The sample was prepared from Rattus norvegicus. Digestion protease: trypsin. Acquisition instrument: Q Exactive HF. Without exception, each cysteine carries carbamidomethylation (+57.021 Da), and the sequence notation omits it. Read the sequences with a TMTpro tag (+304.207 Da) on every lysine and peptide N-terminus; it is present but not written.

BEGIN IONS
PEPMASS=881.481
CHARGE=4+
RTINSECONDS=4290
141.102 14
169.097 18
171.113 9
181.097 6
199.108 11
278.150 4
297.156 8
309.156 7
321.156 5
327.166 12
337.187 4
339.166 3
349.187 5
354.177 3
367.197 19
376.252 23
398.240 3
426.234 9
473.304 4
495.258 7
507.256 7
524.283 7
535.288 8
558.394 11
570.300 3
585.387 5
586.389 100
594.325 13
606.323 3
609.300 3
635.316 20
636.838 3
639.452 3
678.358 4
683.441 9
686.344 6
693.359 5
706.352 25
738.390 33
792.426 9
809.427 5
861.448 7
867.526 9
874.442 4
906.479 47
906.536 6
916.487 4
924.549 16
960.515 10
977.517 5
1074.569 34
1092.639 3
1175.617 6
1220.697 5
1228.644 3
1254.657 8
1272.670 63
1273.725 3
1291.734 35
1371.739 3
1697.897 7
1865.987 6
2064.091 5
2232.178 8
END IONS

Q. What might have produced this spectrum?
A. APLPPSGPAQAPAPTPAPTQVPTPAPAPASGPGPR, 99%

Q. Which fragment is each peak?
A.
int(PA-CO): 141.102
int(PA): 169.097
int(PT-CO): 171.113
int(PT-H2O): 181.097
int(PT): 199.108
int(PAQ): 297.156
int(GPGP): 309.156
int(PTQ): 327.166
int(APAP): 337.187
int(PPSG): 339.166
int(GPAQ): 354.177
int(PAPT): 367.197
b1: 376.252
int(PTQV): 426.234
b2: 473.304
int(PAPTQ): 495.258
int(PPSGPA): 507.256
int(PAPTPA): 535.288
a3: 558.394
y6: 570.300
b3: 586.389
int(PAPTQV): 594.325
y14 2+: 636.838
b4: 683.441
y8: 738.390
y9: 809.427
b6: 867.526
y10: 906.479
b7-H2O: 906.536
b7: 924.549
y11: 977.517
y12: 1074.569
b9: 1092.639
y13: 1175.617
b10: 1220.697
y14-H2O: 1254.657
y14: 1272.670
b11-H2O: 1273.725
b11: 1291.734
y15: 1371.739
y18: 1697.897
y20: 1865.987
y22: 2064.091
y24: 2232.178